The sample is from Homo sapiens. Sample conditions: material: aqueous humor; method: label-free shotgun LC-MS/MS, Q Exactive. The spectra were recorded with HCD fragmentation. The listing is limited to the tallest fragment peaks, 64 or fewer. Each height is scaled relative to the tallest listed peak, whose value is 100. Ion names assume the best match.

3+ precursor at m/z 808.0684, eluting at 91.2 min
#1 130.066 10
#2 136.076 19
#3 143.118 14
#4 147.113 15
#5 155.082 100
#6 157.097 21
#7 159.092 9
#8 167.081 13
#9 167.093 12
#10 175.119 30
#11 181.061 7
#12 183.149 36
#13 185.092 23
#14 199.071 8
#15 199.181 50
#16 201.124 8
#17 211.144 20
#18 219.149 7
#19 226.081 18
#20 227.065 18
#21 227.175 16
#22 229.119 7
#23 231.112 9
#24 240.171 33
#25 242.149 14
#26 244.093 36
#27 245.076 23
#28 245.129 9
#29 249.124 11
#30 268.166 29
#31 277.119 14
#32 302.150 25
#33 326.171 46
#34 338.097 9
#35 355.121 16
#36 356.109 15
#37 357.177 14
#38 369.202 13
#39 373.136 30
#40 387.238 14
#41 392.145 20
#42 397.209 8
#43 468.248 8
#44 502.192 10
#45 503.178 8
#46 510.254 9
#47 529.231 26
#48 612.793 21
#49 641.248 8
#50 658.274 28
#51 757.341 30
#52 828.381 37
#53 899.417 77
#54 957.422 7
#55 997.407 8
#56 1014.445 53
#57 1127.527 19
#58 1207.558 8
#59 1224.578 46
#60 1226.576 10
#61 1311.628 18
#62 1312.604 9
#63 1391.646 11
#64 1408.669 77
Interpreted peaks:
ion	m/z
y3+	369.202
y4+	529.231
y5+	658.274
y6+	757.341
y7+	828.381
y8+	899.417
y9+	1014.445
y10+	1127.527
y11+	1224.578
y11++	612.793
y12+	1311.628
y13+	1408.669
b2+	227.175
y5-NH3+	641.248
y9-NH3+	997.407
y11-NH3+	1207.558
y13-NH3+	1391.646
a2+	199.181
int(AAV)	242.149
int(PGI)	268.166
int(FPG)	302.150
int(PLD)	326.171
int(LQD)	357.177
int(QDE)	373.136
int(DEF)	392.145
int(PLDA)	397.209
int(PLDAA)	468.248
int(PSPLD)	510.254
First choice: LLQDEFPGIPSPLDAAVEC(cam)HRG selected as M+1
Match confidence: strong, 90%
Mods: carbamidomethylation on C19
Backbone bonds with an ion: 12 of 21
Protein match: Hemopexin (HPX, P02790)
Protein positions: 131-152
Protein's organism: Homo sapiens
Measured neutral mass: 2421.183 Da (M+1 peak)
Order not shown by the fragments: Q3-I9, H20-G22